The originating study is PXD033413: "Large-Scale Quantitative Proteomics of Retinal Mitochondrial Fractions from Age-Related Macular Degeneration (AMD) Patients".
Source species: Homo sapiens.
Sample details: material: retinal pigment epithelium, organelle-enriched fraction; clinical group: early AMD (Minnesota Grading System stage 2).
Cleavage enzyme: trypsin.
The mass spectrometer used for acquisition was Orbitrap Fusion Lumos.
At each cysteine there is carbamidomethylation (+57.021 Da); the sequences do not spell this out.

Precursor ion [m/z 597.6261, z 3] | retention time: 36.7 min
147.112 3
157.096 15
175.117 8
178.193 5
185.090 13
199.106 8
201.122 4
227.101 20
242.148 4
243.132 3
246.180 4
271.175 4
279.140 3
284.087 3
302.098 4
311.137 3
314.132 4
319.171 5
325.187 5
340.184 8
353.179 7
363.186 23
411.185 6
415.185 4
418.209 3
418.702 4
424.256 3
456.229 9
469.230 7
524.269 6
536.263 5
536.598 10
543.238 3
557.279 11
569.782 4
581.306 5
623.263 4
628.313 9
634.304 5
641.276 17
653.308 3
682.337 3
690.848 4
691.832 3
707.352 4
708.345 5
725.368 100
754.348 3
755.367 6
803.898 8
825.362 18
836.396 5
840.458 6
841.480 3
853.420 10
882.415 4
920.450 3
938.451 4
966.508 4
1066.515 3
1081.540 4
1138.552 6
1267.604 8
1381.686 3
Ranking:
  PSPEIEGDLQPATHGSR, firm, 99%
Modified residues: none
Formula: C75H119N23O28
Taxon: Homo sapiens
Neutral mass: 1789.856 Da
Residues the ladder does not order: P1-S2, G15-S16
Fragment assignments: 175.117 y1 | 319.171 y3 | 456.229 y4 | 557.279 y5 | 279.140 y5^2 | 628.313 y6 | 725.368 y7 | 363.186 y7^2 | 853.420 y8 | 966.508 y9 | 1081.540 y10 | 1138.552 y11 | 569.782 y11^2 | 1267.604 y12 | 634.304 y12^2 | 690.848 y13^2 | 755.367 y14^2 | 803.898 y15^2 | 536.263 y15^3 | 185.090 b2 | 411.185 b4 | 524.269 b5 | 653.308 b6 | 825.362 b8 | 938.451 b9 | 1066.515 b10 | 707.352 y7-H2O | 708.345 y7-NH3 | 836.396 y8-NH3 | 418.209 y8-H2O^2 | 418.702 y8-NH3^2 | 682.337 y13-NH3^2 | 157.096 a2 | 199.106 PE-CO internal | 227.101 PE internal | 242.148 LQ internal | 243.132 EI internal | 284.087 EGD-H2O internal | 302.098 EGD internal | 314.132 SPE internal | 340.184 PEI internal | 469.230 PEIE internal | 641.276 PEIEGD internal | 536.598 y15^3 isotope